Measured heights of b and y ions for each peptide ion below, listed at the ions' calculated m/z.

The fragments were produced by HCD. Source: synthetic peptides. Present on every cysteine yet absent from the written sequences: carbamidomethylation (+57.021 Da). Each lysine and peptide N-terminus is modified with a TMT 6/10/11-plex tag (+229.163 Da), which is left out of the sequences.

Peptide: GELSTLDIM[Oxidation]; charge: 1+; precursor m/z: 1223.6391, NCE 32
[279.137,10] y2|[287.192,20] b1|[416.234,160] b2|[529.318,160] b3|[616.350,180] b4|[717.398,240] b5|[830.482,170] b6|[945.509,999] b7|[1058.593,220] b8

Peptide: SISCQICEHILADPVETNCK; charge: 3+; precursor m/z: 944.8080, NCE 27
[376.276,71] y1|[672.816,785] b9++|[729.358,571] b10++|[751.397,71] y4|[785.900,500] b11++|[821.418,357] b12++|[878.932,999] b13++|[880.440,143] y5|[1076.561,571] y7|[1191.588,143] y8|
[1207.565,71] b8|[1262.625,143] y9|[1375.709,143] y10

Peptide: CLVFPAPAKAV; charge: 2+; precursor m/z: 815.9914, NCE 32
[357.739,20] y5++|[390.201,470] b1|[441.784,10] y7++|[503.285,529] b2|[515.318,30] y8++|[546.381,90] y3|[602.353,999] b3|[617.418,20] y4|[714.471,519] y5|[721.933,290] b9++|
[749.422,829] b4|[757.452,250] b10++|[785.508,90] y6|[846.474,20] b5|[882.561,969] y7|[917.512,150] b6|[1029.629,390] y8|[1085.602,10] b8|[1128.698,120] y9|[1241.782,80] y10

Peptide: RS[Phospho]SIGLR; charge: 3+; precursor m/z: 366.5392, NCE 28
[175.119,430] y1|[193.639,250] b1++|[277.138,380] b2++|[288.203,80] y2|[320.654,30] b3++|[345.224,999] y3|[377.197,80] b4++|[405.707,130] b5++|[458.309,150] y4|[462.249,50] b6++|
[545.341,340] y5

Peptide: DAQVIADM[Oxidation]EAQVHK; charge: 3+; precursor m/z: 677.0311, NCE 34
[257.171,478] y2++|[306.705,155] y3++|[345.197,70] b1|[370.734,56] y4++|[376.276,549] y1|[406.253,197] y5++|[416.234,42] b2|[470.774,42] y6++|[513.335,999] y2|[544.293,338] b3|
[601.805,42] y8++|[612.403,380] y3|[637.324,28] y9++|[643.361,605] b4|[693.866,14] y10++|[740.462,183] y4|[756.445,422] b5|[811.499,113] y5|[827.482,211] b6|[940.541,28] y6|
[942.509,225] b7|[1089.545,28] b8|[1218.587,28] b9|[1289.625,28] b10